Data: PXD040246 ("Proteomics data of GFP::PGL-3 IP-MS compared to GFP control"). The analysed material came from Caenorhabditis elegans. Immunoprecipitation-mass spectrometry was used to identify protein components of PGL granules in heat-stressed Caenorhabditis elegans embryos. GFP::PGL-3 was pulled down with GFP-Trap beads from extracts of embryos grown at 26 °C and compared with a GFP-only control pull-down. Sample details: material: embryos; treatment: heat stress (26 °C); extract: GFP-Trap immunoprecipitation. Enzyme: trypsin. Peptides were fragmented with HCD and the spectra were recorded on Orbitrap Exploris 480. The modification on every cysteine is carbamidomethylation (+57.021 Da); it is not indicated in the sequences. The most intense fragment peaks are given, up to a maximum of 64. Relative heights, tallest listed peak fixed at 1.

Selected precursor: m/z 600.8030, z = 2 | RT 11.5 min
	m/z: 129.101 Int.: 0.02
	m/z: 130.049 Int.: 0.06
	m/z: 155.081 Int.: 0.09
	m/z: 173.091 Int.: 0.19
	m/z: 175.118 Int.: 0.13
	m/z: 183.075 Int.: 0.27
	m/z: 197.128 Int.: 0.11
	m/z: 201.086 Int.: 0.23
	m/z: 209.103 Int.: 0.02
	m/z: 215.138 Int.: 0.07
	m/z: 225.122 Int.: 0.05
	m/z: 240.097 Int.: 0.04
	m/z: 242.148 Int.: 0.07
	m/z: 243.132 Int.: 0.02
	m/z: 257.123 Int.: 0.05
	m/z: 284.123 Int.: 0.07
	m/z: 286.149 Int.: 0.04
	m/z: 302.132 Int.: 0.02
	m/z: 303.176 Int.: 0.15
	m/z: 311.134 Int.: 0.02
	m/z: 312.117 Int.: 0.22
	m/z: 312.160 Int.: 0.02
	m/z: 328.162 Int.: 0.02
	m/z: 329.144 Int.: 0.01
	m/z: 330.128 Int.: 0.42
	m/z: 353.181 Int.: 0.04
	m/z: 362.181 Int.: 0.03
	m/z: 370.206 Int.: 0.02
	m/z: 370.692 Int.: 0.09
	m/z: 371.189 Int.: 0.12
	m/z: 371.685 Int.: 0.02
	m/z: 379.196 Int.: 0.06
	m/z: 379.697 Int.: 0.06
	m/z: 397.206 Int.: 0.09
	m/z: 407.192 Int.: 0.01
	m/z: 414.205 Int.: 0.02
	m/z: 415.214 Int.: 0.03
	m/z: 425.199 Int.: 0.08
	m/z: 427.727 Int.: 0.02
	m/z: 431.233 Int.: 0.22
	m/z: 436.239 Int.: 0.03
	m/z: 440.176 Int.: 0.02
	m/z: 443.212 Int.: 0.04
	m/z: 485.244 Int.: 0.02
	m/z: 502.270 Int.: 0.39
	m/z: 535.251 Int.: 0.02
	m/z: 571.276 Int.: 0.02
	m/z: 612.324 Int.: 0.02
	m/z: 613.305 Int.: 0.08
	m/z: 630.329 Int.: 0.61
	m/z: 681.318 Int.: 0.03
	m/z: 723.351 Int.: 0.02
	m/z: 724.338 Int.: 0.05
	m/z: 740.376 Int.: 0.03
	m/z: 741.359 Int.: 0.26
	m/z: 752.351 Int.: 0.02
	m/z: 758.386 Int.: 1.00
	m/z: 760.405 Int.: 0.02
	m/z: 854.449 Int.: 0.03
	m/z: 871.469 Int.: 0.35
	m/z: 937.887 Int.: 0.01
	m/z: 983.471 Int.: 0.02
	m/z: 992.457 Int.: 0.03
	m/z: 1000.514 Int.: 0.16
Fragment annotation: 175.118 = y(1) +R, 303.176 = y(2) +Q, 431.233 = y(3) +Q, 502.270 = y(4) +A, 630.329 = y(5) +Q, 758.386 = y(6) +Q, 379.697 = y(6)²⁺, 871.469 = y(7) +I, 436.239 = y(7)²⁺, 1000.514 = y(8) +E, 201.086 = b(2) +EA, 330.128 = b(3) +E, 443.212 = b(4) +I, 286.149 = y(2)-NH3, 414.205 = y(3)-NH3, 485.244 = y(4)-NH3, 613.305 = y(5)-NH3, 741.359 = y(6)-NH3, 854.449 = y(7)-NH3, 427.727 = y(7)-NH3²⁺, 183.075 = b(2)-H2O, 312.117 = b(3)-H2O, 425.199 = b(4)-H2O, 681.318 = b(6)-H2O, 752.351 = b(7)-H2O, 173.091 = a(2), 302.132 = a(3), 415.214 = a(4), 215.138 = internal-EI-CO, 225.122 = internal-EI-H2O, 242.148 = internal-IQ, 243.132 = internal-EI, 257.123 = internal-QQ, 328.162 = internal-QQA, 353.181 = internal-EIQ-H2O, 370.206 = internal-IQQ, 371.189 = internal-EIQ
Proposed peptide: EAEIQQAQQR
ID confidence: confident
Formula: C48H81N17O19
Monoisotopic mass: 1199.5895 Da
Intensity explained: 85%
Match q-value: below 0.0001
From protein: Importin N-terminal domain-containing protein (xpo-1, Q23089)
Neutral mass: 1199.591 Da
Residues the ladder does not order: E1-A2